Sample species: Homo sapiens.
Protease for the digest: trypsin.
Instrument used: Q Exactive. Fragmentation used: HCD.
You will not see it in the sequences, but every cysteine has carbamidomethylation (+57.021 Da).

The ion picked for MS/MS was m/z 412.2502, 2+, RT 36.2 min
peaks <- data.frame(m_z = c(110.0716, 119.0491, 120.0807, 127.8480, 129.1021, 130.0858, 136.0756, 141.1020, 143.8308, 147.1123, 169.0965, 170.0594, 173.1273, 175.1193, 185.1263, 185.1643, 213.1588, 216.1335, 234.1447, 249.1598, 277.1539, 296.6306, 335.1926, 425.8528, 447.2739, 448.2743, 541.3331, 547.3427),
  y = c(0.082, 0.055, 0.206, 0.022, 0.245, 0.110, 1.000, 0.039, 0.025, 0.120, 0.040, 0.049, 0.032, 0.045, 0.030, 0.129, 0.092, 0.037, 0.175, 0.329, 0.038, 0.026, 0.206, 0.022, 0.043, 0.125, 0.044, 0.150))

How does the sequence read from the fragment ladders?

From precursor m/z 412.2502 and charge 2+, the neutral mass comes to 822.486 Da.

The y-ion series, read from the C-terminus, with a start of 19.018 (water plus a proton):
y1 147.1123: +128.0945 = K
y2 234.1447: +87.0324 = S
y3 335.1926: +101.0479 = T
y4 448.2743: +113.0817 = L/I
y5 547.3427: +99.0684 = V
Delta mass, final y ion to intact peptide (MH+): 276.15 = perhaps L/I + Y (order unknown)

Result: (276.15 Da)VLTSK, incomplete where a mass is shown. Each L may be isoleucine.

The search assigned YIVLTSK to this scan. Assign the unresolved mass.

YI weighs 276.147, for the gap of 276.15.
Its calculated mass is 822.485 Da, and the precursor gives 822.486.

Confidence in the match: very strong, 99%
Peak assignments: y1-H2O at 129.1021; y1-NH3 at 130.0858; immonium Y at 136.0756; y1 at 147.1123; internal IV-CO at 185.1643; internal IV at 213.1588; y2-H2O at 216.1335; y2 at 234.1447; a2 at 249.1598; b2 at 277.1539; y3 at 335.1926; y4 at 448.2743; y5 at 547.3427